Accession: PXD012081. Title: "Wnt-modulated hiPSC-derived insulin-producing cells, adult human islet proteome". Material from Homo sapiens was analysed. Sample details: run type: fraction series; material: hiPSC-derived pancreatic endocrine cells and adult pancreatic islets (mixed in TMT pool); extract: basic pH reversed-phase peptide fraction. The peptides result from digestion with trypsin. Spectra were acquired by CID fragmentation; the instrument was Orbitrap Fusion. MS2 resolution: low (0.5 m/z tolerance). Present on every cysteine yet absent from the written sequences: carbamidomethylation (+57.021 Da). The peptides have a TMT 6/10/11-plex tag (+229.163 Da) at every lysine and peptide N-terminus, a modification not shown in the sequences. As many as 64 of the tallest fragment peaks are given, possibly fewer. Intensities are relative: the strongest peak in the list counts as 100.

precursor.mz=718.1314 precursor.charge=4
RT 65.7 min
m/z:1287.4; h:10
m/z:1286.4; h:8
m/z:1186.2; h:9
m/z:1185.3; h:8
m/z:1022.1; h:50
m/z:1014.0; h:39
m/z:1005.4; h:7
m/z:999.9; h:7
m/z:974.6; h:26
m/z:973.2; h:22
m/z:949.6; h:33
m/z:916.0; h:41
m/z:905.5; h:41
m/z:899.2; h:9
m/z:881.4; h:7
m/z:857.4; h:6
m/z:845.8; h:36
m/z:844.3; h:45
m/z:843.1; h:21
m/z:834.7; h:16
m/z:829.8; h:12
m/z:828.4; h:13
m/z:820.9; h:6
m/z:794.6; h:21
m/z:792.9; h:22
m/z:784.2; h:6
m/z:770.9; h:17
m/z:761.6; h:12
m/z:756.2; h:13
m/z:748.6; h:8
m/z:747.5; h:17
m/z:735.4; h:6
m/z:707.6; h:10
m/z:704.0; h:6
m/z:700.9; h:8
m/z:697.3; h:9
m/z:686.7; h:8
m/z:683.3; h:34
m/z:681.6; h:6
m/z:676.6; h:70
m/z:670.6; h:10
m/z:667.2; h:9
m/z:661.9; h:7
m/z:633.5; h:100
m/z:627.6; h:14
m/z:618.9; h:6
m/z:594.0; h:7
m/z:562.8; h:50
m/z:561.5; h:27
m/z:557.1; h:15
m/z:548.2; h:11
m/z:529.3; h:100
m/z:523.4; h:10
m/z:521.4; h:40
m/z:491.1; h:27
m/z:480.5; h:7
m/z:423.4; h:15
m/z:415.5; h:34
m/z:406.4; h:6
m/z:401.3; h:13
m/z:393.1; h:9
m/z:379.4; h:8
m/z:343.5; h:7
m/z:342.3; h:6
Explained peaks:
561.5 → y5
747.5 → y6
844.3 → y7
1286.4 → y11
681.6 → y16³⁺
828.4 → b6
792.9 → b11²⁺
843.1 → b12²⁺
1014.0 → b15²⁺
899.2 → b21³⁺
683.3 → b5-NH3
973.2 → y15²⁺ or y8
748.6 → y6 isotope
Assignment: RAAATQPDAKDTPDEPWAFPAR (confidence 99%)
Mods: only the fixed ones
Molecular formula: C122[13C]8H199N33[15N]2O38
Calculated monoisotopic mass: 2868.4924 Da
Precursor mass error: +1.4 ppm
Explained intensity: 21%
Cleavages seen: 7 of 21
Protein's organism: Homo sapiens
Precursor neutral mass: 2868.496 Da
Residues the ladder does not order: R1-Q6, P7-D11, P13-E15, A18-A21